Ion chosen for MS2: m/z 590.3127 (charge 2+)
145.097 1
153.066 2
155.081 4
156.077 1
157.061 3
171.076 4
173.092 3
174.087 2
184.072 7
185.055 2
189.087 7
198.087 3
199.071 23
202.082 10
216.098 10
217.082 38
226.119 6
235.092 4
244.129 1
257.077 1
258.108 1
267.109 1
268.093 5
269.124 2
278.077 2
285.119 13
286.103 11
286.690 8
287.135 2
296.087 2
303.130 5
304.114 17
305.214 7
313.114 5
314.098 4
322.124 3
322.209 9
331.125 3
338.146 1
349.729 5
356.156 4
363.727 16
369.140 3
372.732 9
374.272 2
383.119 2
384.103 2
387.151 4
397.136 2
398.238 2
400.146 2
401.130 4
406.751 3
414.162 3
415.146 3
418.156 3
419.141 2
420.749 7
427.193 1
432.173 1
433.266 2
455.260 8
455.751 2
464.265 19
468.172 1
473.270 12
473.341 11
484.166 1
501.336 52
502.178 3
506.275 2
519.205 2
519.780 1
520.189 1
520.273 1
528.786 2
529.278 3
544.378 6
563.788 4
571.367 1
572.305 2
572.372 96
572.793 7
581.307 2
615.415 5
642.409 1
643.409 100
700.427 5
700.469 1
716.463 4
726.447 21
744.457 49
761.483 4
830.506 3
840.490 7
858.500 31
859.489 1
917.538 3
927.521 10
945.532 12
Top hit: (tmtpro)-PVAATNSES, very high, 99%
PTMs: a TMTpro tag on the N-terminus; Elemental formula: C43[13C]7H83N11[15N]2O19; Monoisotopic mass: 1178.6104 Da; Intensity explained: 70%; Protein: MAGUK p55 subfamily member 2 (Mpp2, Q9WV34); Location: 2-10; Species: Mus musculus; Cleavage: one end was not made by the enzyme; Order not shown by the fragments: P1-V2, E8-S9
Ions assigned: 145.097 [int. AT-CO] | 155.081 [int. AT-H2O] | 173.092 [int. AT] | 174.087 [int. NS-CO] | 184.072 [int. NS-H2O] | 198.087 [int. TN-H2O] | 202.082 [int. NS] | 216.098 [int. TN] | 217.082 [y2-H2O] | 226.119 [int. AAT-H2O] | 235.092 [y2] | 244.129 [int. AAT] | 269.124 [int. ATN-H2O] | 285.119 [int. TNS-H2O] | 287.135 [int. ATN] | 303.130 [int. TNS] | 304.114 [y3-H2O] | 305.214 [intact tag] | 313.114 [int. NSE-H2O] | 322.124 [y3] | 331.125 [int. NSE] | 374.272 [a1] | 418.156 [y4-H2O] | 419.141 [y4-NH3] | 432.173 [int. TNSE] | 473.341 [a2] | 501.336 [b2] | 519.205 [y5-H2O] | 520.189 [y5-NH3] | 544.378 [a3] | 572.372 [b3] | 581.307 [precursor-H2O²⁺] | 615.415 [a4] | 643.409 [b4] | 716.463 [a5] | 726.447 [b5-H2O] | 744.457 [b5] | 830.506 [a6] | 840.490 [b6-H2O] | 858.500 [b6] | 917.538 [a7] | 927.521 [b7-H2O] | 945.532 [b7]

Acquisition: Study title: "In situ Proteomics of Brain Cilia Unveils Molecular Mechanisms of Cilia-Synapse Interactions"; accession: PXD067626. Source species: Mus musculus. The digestion used trypsin. Fragmented using HCD.